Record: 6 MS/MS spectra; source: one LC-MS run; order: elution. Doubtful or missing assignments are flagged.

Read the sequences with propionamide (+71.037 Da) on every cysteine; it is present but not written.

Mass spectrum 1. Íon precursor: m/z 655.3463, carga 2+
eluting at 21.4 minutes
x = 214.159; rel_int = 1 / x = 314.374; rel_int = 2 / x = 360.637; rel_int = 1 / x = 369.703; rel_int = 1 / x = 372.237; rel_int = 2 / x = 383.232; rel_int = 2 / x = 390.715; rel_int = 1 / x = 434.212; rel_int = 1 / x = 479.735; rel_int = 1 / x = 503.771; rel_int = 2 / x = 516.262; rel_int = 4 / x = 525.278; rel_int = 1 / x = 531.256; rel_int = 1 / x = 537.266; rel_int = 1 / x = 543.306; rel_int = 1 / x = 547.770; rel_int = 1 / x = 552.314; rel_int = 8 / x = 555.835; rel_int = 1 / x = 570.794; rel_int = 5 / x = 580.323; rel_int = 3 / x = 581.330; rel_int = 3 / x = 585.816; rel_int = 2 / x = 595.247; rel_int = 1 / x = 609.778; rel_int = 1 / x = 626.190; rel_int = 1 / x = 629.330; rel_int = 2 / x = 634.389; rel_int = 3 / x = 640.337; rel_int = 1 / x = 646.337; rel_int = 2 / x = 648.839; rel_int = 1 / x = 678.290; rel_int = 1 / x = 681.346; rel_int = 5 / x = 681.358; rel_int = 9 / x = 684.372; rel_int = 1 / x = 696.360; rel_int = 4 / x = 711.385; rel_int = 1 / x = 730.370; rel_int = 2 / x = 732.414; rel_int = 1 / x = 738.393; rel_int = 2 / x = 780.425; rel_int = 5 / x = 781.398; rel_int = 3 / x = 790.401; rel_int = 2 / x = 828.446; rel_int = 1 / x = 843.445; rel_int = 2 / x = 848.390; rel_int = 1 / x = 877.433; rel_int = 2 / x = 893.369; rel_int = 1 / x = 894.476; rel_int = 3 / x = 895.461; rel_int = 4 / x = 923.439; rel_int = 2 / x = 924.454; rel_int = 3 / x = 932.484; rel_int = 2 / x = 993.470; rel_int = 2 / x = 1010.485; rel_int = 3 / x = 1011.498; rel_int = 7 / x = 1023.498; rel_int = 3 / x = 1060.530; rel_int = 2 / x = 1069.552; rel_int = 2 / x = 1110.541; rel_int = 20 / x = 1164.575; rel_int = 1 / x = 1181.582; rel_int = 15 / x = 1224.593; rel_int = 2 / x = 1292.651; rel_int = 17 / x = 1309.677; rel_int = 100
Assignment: KASENVEYTLR [99%]
Assignments: {"390.72": "y6^2+", "552.31": "y4", "629.33": "b6", "646.34": "p-18^2+", "681.36": "y5", "780.43": "y6", "877.43": "y7-17", "894.48": "y7", "1023.50": "y8", "1110.54": "y9", "1181.58": "y10", "1309.68": "p"}

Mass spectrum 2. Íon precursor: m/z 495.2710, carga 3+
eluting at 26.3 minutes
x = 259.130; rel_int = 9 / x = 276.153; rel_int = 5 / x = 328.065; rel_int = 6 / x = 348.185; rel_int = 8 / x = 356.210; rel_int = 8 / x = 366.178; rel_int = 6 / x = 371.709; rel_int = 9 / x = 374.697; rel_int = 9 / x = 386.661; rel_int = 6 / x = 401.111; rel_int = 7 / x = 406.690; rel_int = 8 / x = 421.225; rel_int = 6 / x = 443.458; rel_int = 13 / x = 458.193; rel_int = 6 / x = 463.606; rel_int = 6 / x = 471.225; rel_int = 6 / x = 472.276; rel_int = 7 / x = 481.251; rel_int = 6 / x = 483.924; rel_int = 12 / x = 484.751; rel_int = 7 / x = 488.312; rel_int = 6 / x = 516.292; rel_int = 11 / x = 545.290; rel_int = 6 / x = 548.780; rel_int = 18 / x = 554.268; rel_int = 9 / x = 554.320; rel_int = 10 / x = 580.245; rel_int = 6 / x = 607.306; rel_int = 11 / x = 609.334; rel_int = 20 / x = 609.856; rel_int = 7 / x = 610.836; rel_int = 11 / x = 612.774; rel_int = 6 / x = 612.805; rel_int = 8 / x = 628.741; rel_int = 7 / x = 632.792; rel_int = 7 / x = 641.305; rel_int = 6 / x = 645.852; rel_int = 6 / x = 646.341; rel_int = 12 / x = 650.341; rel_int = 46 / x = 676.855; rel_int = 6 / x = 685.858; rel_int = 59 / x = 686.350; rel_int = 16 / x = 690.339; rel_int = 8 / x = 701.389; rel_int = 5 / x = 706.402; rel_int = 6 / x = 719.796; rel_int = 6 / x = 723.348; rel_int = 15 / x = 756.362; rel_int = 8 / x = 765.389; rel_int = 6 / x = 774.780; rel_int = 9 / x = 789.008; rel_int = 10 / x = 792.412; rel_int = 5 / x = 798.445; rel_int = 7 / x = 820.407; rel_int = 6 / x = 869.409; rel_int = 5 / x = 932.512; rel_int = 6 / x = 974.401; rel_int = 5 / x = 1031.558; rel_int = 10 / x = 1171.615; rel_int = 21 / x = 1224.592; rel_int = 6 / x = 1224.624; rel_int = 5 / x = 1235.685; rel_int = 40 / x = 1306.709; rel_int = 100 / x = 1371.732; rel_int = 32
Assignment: IAQRPGPM[+15.9949]ELVEK [90%]
Assignments: {"259.13": "y2-17", "276.15": "y2", "488.31": "y4", "650.34": "y11^2+", "676.86": "y12-18^2+", "685.86": "y12^2+", "1171.62": "y10", "1306.71": "y12-64"}

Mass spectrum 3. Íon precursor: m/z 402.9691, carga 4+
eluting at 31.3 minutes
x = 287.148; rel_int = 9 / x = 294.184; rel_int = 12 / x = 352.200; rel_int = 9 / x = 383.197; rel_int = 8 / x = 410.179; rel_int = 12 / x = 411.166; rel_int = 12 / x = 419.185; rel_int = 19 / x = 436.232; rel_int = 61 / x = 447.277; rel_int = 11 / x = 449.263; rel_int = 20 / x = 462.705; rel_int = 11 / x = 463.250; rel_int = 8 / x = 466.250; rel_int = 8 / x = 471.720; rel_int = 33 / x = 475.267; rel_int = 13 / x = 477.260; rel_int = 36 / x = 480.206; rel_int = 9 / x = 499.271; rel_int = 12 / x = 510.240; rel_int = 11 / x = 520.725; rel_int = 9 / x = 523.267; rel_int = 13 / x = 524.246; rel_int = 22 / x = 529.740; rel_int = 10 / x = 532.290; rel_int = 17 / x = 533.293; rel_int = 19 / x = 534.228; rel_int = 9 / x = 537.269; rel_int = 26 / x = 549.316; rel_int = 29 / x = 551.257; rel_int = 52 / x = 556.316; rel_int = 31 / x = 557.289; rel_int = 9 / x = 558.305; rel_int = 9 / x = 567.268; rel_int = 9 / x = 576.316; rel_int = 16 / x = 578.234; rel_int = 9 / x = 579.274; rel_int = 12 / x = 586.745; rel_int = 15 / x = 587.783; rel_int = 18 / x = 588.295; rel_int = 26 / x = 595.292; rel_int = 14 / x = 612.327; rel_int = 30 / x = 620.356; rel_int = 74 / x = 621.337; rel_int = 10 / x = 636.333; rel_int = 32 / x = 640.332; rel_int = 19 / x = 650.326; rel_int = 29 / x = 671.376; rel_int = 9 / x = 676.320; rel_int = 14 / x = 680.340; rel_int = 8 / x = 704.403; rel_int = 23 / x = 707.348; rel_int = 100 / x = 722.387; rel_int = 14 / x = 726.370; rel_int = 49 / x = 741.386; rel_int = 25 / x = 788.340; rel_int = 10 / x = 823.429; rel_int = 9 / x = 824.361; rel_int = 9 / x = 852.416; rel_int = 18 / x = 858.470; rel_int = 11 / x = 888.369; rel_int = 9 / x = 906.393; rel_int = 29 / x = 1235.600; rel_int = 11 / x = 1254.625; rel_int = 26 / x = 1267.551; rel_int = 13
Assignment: QLIHTFQAHDSAIK [60%]
Assignments: {"475.27": "b4-17", "533.29": "y5", "576.32": "b5-17", "587.78": "b10-17^2+", "722.39": "b6-18", "741.39": "y7", "852.42": "y8-17", "1254.63": "y11"}

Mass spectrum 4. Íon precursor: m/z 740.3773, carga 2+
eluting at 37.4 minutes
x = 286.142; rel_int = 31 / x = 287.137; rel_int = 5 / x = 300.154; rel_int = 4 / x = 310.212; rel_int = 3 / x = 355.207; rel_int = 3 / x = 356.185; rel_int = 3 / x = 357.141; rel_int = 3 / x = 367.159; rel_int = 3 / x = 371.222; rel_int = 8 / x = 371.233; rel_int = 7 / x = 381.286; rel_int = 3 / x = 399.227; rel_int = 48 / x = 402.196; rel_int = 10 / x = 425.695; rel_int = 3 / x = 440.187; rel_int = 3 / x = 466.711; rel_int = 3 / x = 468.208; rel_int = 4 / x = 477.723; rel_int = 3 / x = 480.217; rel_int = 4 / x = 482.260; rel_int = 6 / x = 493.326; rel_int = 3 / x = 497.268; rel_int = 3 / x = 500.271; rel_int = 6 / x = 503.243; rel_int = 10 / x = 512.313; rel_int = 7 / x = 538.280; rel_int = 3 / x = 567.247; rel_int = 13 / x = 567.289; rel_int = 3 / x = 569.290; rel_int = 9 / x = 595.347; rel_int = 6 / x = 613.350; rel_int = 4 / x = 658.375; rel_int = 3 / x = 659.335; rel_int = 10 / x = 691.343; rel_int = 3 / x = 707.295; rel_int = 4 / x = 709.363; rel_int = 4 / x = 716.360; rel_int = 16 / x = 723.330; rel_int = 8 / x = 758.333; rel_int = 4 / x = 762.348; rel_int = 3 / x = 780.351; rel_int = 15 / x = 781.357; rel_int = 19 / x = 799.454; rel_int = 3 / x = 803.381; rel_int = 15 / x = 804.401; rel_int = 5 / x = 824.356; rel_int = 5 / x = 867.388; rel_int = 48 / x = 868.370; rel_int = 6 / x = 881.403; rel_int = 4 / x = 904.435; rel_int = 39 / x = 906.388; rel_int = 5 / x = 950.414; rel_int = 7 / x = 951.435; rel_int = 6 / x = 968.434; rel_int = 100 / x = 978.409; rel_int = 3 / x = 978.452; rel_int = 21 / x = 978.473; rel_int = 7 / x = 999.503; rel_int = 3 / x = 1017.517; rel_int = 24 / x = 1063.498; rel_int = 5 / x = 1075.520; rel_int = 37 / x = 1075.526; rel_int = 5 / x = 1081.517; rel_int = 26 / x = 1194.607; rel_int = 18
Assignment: ADVIITSGGVSM[+15.9949]GEK [99%]
Assignments: {"286.14": "b3", "399.23": "b4", "480.22": "y4", "512.31": "b5", "567.25": "y5", "595.35": "b6-18", "613.35": "b6", "659.34": "y7-64", "716.36": "y8-64", "723.33": "y7", "762.35": "y8-18", "780.35": "y8", "867.39": "y9", "904.44": "y10-64", "950.41": "y10-18", "968.43": "y10", "1017.52": "y11-64", "1063.50": "y11-18", "1081.52": "y11", "1194.61": "y12"}

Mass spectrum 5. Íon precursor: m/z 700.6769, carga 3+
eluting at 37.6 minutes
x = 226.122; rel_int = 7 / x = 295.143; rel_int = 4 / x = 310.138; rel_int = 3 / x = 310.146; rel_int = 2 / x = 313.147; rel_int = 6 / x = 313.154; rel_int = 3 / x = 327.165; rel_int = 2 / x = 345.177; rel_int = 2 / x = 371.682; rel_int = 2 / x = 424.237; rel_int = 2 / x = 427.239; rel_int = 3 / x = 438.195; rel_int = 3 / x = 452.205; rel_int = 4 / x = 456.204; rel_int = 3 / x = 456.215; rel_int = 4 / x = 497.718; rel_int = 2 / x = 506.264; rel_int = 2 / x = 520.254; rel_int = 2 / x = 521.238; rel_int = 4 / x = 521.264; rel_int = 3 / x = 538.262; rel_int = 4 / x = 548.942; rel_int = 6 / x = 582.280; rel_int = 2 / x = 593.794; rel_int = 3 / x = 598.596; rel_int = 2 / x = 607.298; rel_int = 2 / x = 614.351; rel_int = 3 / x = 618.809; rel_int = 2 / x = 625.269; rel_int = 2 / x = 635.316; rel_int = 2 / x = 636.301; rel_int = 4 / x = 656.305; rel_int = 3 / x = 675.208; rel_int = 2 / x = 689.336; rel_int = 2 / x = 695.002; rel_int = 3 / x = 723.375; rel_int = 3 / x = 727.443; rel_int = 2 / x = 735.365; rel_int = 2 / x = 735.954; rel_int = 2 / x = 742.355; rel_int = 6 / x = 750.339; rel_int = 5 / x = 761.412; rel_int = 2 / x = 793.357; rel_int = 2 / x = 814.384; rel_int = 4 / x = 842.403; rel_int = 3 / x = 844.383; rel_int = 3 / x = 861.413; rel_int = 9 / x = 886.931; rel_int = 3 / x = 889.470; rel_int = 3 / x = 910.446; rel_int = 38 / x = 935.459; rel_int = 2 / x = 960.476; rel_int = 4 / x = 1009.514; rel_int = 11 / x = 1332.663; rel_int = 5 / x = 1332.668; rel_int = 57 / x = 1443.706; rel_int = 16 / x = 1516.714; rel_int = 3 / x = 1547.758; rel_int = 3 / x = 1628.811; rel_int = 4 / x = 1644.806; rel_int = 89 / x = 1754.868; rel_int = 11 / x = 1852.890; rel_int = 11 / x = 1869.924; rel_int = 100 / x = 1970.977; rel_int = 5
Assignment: ETPQPSQPPEVPAHEMPTK [99%]
Assignments: {"310.14": "b3-18", "327.17": "TPQ internal", "371.68": "y6^2+", "438.20": "b4-18", "456.20": "b4", "538.26": "PQPSQ internal", "635.32": "PQPSQP internal", "636.30": "PSQPPE internal", "695.00": "p-17^3+", "742.36": "y6", "750.34": "b7-18", "814.38": "y15-17^2+", "886.93": "y16^2+", "910.45": "y8", "935.46": "y17^2+", "1009.51": "y9", "1332.66": "y12", "1443.71": "y13-17", "1547.76": "y14", "1644.81": "y15", "1754.87": "y16-18", "1869.92": "y17", "1970.98": "y18"}

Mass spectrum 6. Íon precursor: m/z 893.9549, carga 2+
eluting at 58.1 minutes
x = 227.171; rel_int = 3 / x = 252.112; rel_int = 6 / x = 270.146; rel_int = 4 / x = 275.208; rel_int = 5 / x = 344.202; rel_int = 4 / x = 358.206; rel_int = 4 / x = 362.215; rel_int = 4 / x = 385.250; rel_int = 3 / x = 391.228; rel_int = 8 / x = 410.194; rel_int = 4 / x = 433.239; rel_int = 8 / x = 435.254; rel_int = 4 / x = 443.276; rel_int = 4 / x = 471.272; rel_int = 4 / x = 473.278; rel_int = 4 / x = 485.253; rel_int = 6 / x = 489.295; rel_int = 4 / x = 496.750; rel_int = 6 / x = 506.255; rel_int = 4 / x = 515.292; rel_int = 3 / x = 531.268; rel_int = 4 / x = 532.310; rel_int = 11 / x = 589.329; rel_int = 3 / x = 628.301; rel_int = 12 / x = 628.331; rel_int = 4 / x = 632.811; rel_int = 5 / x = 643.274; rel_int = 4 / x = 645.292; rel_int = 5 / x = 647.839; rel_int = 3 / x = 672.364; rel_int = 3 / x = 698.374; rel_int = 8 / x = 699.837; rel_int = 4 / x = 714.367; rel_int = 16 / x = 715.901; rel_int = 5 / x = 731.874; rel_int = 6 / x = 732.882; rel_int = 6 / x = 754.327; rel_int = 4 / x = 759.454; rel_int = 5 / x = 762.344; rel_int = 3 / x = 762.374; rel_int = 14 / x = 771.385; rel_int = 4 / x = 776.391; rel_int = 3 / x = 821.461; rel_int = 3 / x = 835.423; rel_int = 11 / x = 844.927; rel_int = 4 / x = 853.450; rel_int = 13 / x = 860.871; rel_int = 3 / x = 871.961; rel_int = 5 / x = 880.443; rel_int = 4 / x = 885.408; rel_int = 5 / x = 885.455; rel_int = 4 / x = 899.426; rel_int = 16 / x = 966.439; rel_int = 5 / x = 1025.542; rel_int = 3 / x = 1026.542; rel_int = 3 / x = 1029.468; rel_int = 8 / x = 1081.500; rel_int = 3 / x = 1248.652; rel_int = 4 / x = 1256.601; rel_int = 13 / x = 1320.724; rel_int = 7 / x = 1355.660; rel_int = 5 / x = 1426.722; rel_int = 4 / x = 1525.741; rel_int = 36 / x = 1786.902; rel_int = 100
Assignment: FLTAVNLEHPEM[+15.9949]LEK [90%]
Assignments: {"344.20": "b3-18", "433.24": "b4", "532.31": "b5", "628.30": "y10^2+", "698.37": "y6-64", "699.84": "b12^2+", "762.37": "y6", "835.42": "y7-64", "885.46": "p-17^2+", "899.43": "y7", "1025.54": "b9", "1026.54": "b9 13C", "1786.90": "p"}

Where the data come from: Taxonomy: Homo sapiens. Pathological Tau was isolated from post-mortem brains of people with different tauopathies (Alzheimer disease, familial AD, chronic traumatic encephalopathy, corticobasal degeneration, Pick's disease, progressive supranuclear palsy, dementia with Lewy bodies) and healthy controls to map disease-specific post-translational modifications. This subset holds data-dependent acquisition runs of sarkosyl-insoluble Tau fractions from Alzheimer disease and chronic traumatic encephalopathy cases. Sample conditions: material: cerebral cortex; clinical group: chronic traumatic encephalopathy; extract: sarkosyl-insoluble fraction. The enzyme used for digestion was trypsin. MS instrument: timsTOF Pro.